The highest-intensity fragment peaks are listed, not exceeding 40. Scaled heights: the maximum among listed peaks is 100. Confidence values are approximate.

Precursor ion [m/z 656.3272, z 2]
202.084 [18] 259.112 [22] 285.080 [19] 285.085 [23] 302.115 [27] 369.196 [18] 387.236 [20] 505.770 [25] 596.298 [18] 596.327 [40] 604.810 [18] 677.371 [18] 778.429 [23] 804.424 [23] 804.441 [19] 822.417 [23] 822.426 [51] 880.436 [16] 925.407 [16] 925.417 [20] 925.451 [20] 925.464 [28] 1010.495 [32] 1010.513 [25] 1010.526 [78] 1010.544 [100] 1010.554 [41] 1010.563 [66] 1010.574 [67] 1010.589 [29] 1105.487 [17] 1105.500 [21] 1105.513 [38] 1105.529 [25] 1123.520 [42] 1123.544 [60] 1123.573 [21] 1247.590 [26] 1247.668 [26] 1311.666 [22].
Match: WDPDRPSAPTIG - 90%
PTMs: none | Molecular formula: C58H86N16O19 | Monoisotopic mass: 1310.6255 Da | Precursor mass error: +10.9 ppm | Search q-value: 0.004 | From protein: Lymphocyte antigen 75 (LY75, O60449) | Taxon: Homo sapiens
Explained peaks:
  1010.526 y10
  1123.520 b10
  302.115 b2
  505.770 y10 2+
  1105.500 b10-H2O
  925.417 b8

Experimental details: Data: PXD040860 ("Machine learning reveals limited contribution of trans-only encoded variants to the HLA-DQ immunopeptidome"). organism=Homo sapiens. No protease step here; the peptides were measured undigested. The instrument was TripleTOF 5600.